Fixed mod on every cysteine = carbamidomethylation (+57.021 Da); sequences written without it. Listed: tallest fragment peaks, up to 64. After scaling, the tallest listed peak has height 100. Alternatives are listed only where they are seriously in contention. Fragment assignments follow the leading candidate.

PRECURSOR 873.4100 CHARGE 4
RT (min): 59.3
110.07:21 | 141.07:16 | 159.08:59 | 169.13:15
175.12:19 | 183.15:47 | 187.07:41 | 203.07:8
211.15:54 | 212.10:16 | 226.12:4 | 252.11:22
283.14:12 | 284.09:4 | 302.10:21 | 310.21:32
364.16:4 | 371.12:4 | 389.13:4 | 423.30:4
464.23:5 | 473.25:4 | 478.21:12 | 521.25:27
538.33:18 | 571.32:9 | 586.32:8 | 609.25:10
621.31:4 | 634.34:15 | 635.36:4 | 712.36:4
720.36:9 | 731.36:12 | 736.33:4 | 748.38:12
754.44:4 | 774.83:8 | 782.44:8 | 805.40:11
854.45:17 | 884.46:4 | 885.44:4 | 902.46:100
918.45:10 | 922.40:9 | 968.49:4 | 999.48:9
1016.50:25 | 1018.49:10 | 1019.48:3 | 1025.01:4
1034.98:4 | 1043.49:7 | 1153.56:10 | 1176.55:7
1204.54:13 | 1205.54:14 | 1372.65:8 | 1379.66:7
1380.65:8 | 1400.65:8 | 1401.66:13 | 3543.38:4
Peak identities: 175.12 -> y1 +R, 464.23 -> y4 +GTM, 521.25 -> y5 +G, 634.34 -> y6 +L, 748.38 -> y7 +N, 805.40 -> y8 +G, 902.46 -> y9 +P, 1016.50 -> y10 +N, 1153.56 -> y11 +H, 1379.66 -> y13 +PE, 731.36 -> y7-NH3, 999.48 -> y10-NH3, 283.14 -> internal PNA, 310.21 -> internal VPL, 364.16 -> internal PEH, 423.30 -> internal PLVI, 478.21 -> internal PEHN, 538.33 -> internal PLVID, 110.07 -> imm H
Sequence: [+43.0058]-DADSTEFRPNAPVPLVIDMPEHNPGNLGGTMR
Posterior probability: 0.90
Lower-ranked matches: none close
Modifications: carbamylation on the N-terminus
Chemical formula: C148H232N44O50S2
Error: -8.5 ppm
Intensity explained: 40%
Bonds covered: 10 of 31
From protein: CTP synthase 2 (CTPS2, Q9NRF8)
Precursor neutral mass: 3489.611 Da

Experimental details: Species of origin: Homo sapiens. The proteins underwent trypsin digestion. The technique used to fragment the peptides was HCD.